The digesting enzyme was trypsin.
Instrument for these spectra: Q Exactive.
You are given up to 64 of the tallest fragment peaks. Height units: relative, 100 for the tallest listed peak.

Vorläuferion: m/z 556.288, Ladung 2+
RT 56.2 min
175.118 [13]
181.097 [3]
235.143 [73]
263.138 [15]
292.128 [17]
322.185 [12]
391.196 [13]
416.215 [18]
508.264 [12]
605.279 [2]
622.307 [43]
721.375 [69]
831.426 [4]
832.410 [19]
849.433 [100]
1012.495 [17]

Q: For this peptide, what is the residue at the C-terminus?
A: That is arginine (R).

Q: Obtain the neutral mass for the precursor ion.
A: Result 1110.561 Da; calc: (m/z − 1.00728) × 2.

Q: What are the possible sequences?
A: VYQVNWFR (prob. 0.99)

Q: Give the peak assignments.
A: y1 175.118; y2 322.185; y3 508.264; y4 622.307; y5 721.375; y6 849.433; y7 1012.495; b2 263.138; b3 391.196; y4-NH3 605.279; y6-NH3 832.410; a2 235.143; int(YQ) 292.128

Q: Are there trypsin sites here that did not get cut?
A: Zero missed sites.

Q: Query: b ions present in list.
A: b2 and b3.

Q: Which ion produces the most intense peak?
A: Peak at m/z 849.433, assigned y6: the last 6 residues (QVNWFR), charge 1+.

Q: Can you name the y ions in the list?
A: y1, y2, y3, y4, y5, y6 and y7.